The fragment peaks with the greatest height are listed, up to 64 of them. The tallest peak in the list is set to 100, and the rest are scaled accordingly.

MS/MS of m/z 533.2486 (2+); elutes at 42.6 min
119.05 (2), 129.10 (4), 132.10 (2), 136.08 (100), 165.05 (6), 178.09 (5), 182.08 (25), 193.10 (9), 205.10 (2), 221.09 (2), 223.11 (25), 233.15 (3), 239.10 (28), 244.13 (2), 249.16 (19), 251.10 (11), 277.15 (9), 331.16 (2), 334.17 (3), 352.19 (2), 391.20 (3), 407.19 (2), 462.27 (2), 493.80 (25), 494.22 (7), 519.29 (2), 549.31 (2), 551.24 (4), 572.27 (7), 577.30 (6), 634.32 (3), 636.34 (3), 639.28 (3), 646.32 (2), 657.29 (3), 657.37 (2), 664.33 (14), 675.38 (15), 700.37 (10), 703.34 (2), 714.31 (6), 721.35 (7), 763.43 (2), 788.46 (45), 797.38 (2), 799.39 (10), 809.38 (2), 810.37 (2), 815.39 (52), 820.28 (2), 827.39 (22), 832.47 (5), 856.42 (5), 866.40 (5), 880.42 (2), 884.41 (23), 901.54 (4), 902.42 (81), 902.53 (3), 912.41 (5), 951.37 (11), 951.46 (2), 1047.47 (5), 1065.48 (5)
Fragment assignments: y1 182.08 | y2 239.10 | y3 352.19 | y5 572.27 | y6 700.37 | y7 815.39 | y8 902.42 | b2 251.10 | b4 494.22 | b5 657.29 | b6 714.31 | b7 827.39 | b8 884.41 | y2-H2O 221.09 | y3-H2O 334.17 | y4-H2O 391.20 | y7-H2O 797.38 | b5-H2O 639.28 | b7-H2O 809.38 | b8-H2O 866.40 | a2 223.11 | a7 799.39 | a8 856.42 | prec 1065.48 | DK internal 244.13 | SDK internal 331.16 | DKY internal 407.19 | KYGL internal 462.27 | imm Y 136.08
Candidate: YSDKYGLGY [99%]
Mods: none | Molecular formula: C50H68N10O16 | Calculated monoisotopic mass: 1064.4815 Da | Taxon: Homo sapiens | Measured neutral mass: 1064.483 Da

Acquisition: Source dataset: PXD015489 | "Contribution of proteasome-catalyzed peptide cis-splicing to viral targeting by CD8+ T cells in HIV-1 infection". organism=Homo sapiens. The peptides were not produced by a protease digestion step. Which instrument? Orbitrap Fusion Lumos.